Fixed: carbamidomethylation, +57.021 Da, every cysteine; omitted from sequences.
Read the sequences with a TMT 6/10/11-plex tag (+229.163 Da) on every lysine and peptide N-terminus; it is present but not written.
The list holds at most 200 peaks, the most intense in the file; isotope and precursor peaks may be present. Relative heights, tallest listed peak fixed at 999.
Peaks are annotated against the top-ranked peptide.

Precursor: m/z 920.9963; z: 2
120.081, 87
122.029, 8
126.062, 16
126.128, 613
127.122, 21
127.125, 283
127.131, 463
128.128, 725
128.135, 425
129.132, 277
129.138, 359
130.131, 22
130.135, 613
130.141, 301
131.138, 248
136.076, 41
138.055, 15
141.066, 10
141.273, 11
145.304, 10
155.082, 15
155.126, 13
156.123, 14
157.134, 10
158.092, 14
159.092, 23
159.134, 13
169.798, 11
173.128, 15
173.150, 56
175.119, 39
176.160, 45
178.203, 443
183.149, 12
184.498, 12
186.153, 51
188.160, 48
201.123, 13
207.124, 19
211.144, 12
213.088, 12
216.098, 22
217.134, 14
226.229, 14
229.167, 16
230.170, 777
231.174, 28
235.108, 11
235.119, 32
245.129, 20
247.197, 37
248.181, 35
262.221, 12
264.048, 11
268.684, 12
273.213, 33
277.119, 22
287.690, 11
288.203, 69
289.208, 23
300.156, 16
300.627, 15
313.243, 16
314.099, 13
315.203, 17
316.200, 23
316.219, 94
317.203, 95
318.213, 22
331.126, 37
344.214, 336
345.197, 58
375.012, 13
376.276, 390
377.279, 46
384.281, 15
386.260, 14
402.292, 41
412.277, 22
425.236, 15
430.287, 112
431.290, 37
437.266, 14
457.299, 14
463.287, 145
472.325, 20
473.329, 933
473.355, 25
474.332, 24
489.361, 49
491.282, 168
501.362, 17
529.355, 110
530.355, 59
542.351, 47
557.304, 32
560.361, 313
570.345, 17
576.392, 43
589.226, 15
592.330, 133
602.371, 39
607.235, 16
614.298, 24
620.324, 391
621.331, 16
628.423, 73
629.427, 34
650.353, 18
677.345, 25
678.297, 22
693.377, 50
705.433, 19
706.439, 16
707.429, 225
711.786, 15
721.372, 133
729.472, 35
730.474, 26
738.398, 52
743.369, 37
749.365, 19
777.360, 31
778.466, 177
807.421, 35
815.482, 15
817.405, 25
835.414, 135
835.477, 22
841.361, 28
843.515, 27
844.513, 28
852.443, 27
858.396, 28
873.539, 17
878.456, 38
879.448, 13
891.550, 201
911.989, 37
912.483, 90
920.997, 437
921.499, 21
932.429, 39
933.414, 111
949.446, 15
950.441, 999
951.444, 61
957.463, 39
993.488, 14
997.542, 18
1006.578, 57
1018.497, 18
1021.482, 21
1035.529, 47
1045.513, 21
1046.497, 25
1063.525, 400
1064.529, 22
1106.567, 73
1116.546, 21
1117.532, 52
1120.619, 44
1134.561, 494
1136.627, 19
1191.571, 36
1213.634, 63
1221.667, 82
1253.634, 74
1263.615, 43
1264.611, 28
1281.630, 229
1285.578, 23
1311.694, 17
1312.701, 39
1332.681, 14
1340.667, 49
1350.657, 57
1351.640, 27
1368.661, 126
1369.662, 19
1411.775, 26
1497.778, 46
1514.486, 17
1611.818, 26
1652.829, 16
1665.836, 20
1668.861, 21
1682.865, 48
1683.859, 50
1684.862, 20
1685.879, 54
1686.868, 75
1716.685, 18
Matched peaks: 376.28 y1 | 473.33 y2 | 560.36 y3 | 707.43 y4 | 778.47 y5 | 891.55 y6 | 1006.58 y7 | 1120.62 y8 | 1221.67 y9 | 1497.78 y11 | 344.21 b1 | 491.28 b2 | 620.32 b3 | 721.37 b4 | 835.41 b5 | 950.44 b6 | 1063.53 b7 | 1134.56 b8 | 1281.63 b9 | 1368.66 b10 | 542.35 y3-H2O | 873.54 y6-H2O | 817.41 b5-H2O | 932.43 b6-H2O | 933.41 b6-NH3 | 1045.51 b7-H2O | 1046.50 b7-NH3 | 1116.55 b8-H2O | 1117.53 b8-NH3 | 1263.62 b9-H2O | 1350.66 b10-H2O | 1351.64 b10-NH3 | 316.22 a1 | 463.29 a2 | 592.33 a3 | 693.38 a4 | 807.42 a5 | 1035.53 a7 | 1106.57 a8 | 1253.63 a9 | 1340.67 a10 | 911.99 precursor-H2O^2 | 912.48 precursor-NH3^2 | 921.00 precursor^2 | 216.10 internal TN | 235.11 internal FS | 277.12 internal FE | 300.16 internal DLA | 331.13 internal TND | 120.08 F immonium | 230.17 intact tag | 126.13 reporter | 127.12 reporter | 127.13 reporter | 127.13 reporter | 128.13 reporter | 128.14 reporter | 129.13 reporter | 129.14 reporter | 130.13 reporter | 130.14 reporter | 130.14 reporter | 131.14 reporter | 231.17 intact tag isotope | 377.28 y1 isotope | 474.33 y2 isotope | 621.33 b3 isotope | 921.50 precursor^2 isotope | 951.44 b6 isotope | 1064.53 b7 isotope | 1264.61 b9-H2O isotope | 1369.66 b10 isotope
Proposed sequence: NFETNDLAFSPK, probability 99%
Precursor error: +0.4 ppm
Explained intensity: 78%
Bonds covered: 11 of 11
From protein: 2-Hydroxyacid oxidase 1 (Hao1, Q9WU19)
Order not shown by the fragments: none

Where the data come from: The biological material was derived from Mus musculus. Conditions of this sample: run type: fraction series; material: liver; genotype: Hlcs floxed; time: 24 h fasted; tmt mix: eGFP-injected control and iCre-injected Hlcs liver knockout; fraction: 4. Enzymatic digestion was performed using trypsin. Which instrument and fragmentation? Orbitrap Fusion Lumos and HCD.